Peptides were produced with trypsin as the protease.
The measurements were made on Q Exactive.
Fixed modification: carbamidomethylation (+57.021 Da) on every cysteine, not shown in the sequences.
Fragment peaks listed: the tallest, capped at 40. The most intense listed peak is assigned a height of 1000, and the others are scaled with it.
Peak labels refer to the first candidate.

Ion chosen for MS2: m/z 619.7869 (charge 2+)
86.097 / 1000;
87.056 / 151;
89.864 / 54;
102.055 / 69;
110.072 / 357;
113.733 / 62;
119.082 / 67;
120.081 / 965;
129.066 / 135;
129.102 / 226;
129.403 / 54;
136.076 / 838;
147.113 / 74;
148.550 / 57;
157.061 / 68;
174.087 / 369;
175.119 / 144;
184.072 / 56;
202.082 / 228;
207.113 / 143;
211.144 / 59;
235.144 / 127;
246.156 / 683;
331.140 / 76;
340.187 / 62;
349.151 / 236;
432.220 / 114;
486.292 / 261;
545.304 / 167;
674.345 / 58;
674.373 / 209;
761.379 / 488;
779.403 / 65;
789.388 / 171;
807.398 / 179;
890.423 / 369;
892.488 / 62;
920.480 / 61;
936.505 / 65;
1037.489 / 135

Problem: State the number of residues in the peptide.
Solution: 11 residues.

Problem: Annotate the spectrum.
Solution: {"175.119": "y1+", "246.156": "y2+", "432.220": "y4+", "545.304": "y5+", "674.345": "y6+", "761.379": "y7+", "890.423": "y8+", "1037.489": "y9+", "202.082": "b2+", "349.151": "b3+", "184.072": "b2-H2O+", "331.140": "b3-H2O+", "87.056": "a1+", "174.087": "a2+", "86.097": "L/I immonium", "102.055": "E immonium", "120.081": "F immonium"}

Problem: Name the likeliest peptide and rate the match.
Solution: NSFESELADAR
Assignment confidence: 99%

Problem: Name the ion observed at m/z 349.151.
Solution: The peak at m/z 349.151 comes from b3+, that is, the first 3 residues (NSF), charge 1+.

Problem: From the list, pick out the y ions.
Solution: y1, y2, y4, y5, y6, y7, y8 and y9.